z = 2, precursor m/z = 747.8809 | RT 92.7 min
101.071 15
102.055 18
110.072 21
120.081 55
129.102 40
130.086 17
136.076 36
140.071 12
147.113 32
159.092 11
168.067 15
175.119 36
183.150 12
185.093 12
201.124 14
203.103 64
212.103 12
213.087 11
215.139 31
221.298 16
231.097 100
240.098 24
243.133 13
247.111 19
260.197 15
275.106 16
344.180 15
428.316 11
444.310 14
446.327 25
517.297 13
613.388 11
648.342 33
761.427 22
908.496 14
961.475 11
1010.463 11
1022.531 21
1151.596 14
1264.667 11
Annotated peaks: 101.071 [imm Q], 102.055 [imm E], 120.081 [imm F], 129.102 [y1-H2O], 130.086 [y1-NH3], 147.113 [y1], 203.103 [a2], 213.087 [b2-H2O], 215.139 [internal EL-CO], 231.097 [b2], 243.133 [internal EL], 260.197 [y2], 344.180 [b3], 517.297 [y4], 648.342 [y5], 761.427 [y6], 908.496 [y7], 1022.531 [y8], 1151.596 [y9], 1264.667 [y10]
Leading candidate: TELENFIMQQ[Deamidated]IK
Estimated probability: 55%
Other possibilities: TELENFIMQ[Deamidated]QIK 40%
Localization is not certain.
From protein: UDP-glucuronosyltransferase 2B7 (UGT2B7, P16662) | Protein's organism: Homo sapiens

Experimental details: organism=Homo sapiens. The sample: material: liver tissue; method: LC-MS/MS, Q Exactive HF. Digestion of the proteins employed trypsin. Fragmentation mode: HCD.